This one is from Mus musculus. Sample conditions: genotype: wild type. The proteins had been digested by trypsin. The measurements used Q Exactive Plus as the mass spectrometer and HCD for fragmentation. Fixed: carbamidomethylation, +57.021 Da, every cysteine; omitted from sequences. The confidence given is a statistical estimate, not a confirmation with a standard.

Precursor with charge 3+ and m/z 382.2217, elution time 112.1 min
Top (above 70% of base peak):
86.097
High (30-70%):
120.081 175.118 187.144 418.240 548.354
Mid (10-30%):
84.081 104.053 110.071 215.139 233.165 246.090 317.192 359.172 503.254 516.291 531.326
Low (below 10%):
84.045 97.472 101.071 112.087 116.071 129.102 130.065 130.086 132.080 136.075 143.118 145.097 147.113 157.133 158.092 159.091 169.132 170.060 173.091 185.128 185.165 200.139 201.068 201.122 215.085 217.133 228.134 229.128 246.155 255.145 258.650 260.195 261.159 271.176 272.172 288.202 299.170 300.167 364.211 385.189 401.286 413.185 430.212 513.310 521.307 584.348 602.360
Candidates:
1) MNLAIALTAAR, probability 99%
PTMs: none | Calculated mass: 1143.6434 Da | Precursor mass error: -0.1 ppm | Share of listed intensity explained: 59% | Cleavages seen: 9 of 10 | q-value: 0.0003 | Observed mass: 1143.643 Da
Marked peaks: y1 (175.118) | y2 (246.155) | y3 (317.192) | y4 (418.240) | y5 (531.326) | y6 (602.360) | b2 (246.090) | b3 (359.172) | b4 (430.212) | y1-NH3 (158.092) | y2-NH3 (229.128) | y3-NH3 (300.167) | y5-H2O (513.310) | y6-H2O (584.348) | b4-NH3 (413.185) | internal TA-CO (145.097) | internal LA-CO (157.133) | internal TA (173.091) | internal LA (185.128) | internal LT-CO (187.144) | internal NL-CO (200.139) | internal LT (215.139) | internal NL (228.134) | internal NLA (299.170) | imm(L/I) (86.097) | imm(M) (104.053) | imm(R-NH3) (112.087)